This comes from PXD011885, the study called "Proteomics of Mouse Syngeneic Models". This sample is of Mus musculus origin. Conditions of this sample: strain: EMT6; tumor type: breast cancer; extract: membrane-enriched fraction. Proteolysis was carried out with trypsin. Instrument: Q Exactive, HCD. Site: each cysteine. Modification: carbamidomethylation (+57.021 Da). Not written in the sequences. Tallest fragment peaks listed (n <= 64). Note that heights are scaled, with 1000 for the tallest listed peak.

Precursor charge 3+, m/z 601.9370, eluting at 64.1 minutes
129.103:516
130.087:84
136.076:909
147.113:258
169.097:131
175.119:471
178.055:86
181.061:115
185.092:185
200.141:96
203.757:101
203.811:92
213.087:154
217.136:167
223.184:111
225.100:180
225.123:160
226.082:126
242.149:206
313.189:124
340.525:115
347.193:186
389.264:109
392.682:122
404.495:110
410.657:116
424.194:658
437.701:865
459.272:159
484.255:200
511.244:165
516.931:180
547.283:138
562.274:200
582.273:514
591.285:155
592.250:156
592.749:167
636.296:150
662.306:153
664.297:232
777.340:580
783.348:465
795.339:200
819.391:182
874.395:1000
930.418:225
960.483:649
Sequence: SHAQPFDFPDDSQNAK
Confidence: very high, 99%
Mods: none
Elemental formula: C78H110N22O28
Calculated monoisotopic mass: 1802.7860 Da
Explained intensity: 42%
Bond coverage: 8 of 15
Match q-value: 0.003
Taxon: Mus musculus
Specificity: one end was not made by the enzyme
Order not shown by the fragments: S1-H2, A3-Q4, P5-D7, S12-A15
Ions assigned: 874.395 is y8, 437.701 is y8(2+), 424.194 is b4, 777.340 is y7, 129.103 is y1-H2O, 783.348 is b7, 147.113 is y1, 930.418 is b8, 225.100 is b2, 662.306 is y6, 547.283 is y5, 200.141 is y2-H2O, 130.087 is y1-NH3